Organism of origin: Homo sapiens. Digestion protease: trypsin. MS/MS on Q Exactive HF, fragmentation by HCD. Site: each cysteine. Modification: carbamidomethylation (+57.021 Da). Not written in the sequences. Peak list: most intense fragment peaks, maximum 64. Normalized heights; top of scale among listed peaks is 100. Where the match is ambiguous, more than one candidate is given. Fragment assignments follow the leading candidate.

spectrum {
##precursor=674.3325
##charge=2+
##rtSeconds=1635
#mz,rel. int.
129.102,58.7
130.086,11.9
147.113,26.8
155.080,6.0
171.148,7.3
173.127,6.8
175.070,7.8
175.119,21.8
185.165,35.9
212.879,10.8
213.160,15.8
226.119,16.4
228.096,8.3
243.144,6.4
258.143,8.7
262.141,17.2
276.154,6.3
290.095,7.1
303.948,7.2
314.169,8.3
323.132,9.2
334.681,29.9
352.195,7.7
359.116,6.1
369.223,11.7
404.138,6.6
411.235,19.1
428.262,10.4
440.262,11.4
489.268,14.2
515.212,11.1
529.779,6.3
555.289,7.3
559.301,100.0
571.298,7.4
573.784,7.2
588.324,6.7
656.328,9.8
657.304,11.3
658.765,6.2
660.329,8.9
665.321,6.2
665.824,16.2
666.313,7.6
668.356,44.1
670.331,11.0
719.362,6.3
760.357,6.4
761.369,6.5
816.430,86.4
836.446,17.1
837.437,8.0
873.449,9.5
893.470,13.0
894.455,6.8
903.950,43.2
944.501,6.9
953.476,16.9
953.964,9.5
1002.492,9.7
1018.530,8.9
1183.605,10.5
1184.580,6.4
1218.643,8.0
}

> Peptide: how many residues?
Residue count: 12.

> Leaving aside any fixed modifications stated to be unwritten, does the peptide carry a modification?
No modifications to list.

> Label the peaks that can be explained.
147.113  y1
262.141  y2
489.268  y4
588.324  y5
719.362  y6
816.430  y7
944.501  y8
529.779  y9(2+)
175.070  b2
290.095  b3
404.138  b4
129.102  y1-H2O
130.086  y1-NH3
571.298  y5-NH3
515.212  b5-NH3
665.321  precursor-H2O(2+)
665.824  precursor-NH3(2+)
555.289  internal-PMVNL

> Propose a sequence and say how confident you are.
SSDNKPMVNLDK (firm, 99%)

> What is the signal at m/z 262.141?
At m/z 262.141 the ion is y2, which denotes the last 2 residues (DK), charge 1+.